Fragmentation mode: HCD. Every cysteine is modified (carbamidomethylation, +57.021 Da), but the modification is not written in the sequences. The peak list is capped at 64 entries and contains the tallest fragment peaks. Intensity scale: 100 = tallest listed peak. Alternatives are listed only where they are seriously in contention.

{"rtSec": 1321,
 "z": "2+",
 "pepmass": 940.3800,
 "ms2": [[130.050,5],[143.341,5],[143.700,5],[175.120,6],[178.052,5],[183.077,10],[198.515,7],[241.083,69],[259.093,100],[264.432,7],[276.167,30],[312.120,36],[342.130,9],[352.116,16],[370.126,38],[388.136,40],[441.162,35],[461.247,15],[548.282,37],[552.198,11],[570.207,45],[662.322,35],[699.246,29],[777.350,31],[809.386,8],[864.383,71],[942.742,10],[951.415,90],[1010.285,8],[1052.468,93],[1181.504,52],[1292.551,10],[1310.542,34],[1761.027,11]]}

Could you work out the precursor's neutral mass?
1878.745 Da [(m/z − 1.00728) × 2].

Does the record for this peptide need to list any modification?
Yes, it has cyclisation to pyroglutamate on the N-terminus.

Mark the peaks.
y1 +R 175.120
y2 +T 276.167
y4 +GQ 461.247
y5 +S 548.282
y6 +N 662.322
y7 +D 777.350
y8 +S 864.383
y9 +S 951.415
y10 +T 1052.468
y11 +E 1181.504
y12 +E 1310.542
b2 +[Gln->pyro-Glu]-QA 183.077
b3 +E 312.120
b4 +E 441.162
b5 +E 570.207
b6 +E 699.246
y12-H2O 1292.551
b5-H2O 552.198
internal EE-H2O 241.083
internal EE 259.093
internal EEE-H2O 370.126
internal EEE 388.136

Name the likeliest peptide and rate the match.
[Gln->pyro-Glu]-QAEEEEETSSDNSGQTR (prob. 0.99)